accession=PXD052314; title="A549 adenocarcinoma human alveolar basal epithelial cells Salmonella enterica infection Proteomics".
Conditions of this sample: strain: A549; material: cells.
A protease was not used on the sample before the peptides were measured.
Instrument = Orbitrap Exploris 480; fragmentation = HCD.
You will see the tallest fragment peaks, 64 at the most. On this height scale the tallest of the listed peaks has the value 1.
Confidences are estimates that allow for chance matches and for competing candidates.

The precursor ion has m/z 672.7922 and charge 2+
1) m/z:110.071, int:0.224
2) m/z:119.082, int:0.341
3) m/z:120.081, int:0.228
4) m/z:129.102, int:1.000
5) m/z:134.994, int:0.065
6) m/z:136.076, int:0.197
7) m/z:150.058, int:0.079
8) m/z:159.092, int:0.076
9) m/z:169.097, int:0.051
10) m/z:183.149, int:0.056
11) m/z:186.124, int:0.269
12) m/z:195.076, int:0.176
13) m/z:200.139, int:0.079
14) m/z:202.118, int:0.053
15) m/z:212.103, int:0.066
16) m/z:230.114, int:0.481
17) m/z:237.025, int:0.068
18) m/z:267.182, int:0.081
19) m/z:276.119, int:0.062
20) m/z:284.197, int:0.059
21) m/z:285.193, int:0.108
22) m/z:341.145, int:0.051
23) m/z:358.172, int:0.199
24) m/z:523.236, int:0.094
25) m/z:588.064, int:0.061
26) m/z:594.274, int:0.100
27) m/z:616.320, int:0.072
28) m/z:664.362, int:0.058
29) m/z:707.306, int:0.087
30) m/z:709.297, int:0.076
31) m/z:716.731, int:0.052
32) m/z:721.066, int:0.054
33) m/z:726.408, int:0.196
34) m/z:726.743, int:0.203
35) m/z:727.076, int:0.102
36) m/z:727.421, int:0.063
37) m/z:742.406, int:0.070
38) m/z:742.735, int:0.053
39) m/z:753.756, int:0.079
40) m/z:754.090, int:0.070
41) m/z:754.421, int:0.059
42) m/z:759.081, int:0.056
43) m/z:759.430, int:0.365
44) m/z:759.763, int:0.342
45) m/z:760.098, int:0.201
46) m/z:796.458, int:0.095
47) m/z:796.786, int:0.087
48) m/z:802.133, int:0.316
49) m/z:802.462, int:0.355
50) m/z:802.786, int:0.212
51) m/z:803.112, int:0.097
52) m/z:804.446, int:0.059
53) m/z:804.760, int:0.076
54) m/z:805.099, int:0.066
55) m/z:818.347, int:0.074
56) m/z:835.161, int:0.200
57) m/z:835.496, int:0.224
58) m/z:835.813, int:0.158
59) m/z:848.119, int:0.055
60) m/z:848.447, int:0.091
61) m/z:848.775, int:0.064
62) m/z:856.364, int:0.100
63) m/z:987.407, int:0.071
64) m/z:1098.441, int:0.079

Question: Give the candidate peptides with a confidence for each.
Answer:
#1 TQQMFDAKNMM (0.99)

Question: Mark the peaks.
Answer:
mz,ion
120.081,Imm-F
150.058,y1
202.118,a2
212.103,b2-H2O
230.114,b2
341.145,b3-NH3
358.172,b3
523.236,y4
594.274,y5
709.297,y6
856.364,y7
987.407,y8
1098.441,y9-NH3

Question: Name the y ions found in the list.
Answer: y1, y4, y5, y6, y7 and y8.

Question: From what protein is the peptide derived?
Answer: Tubulin beta-3 chain (TUBB3, Q13509, Homo sapiens), residues 290 to 300 (not unique: other genes encoding it, 4).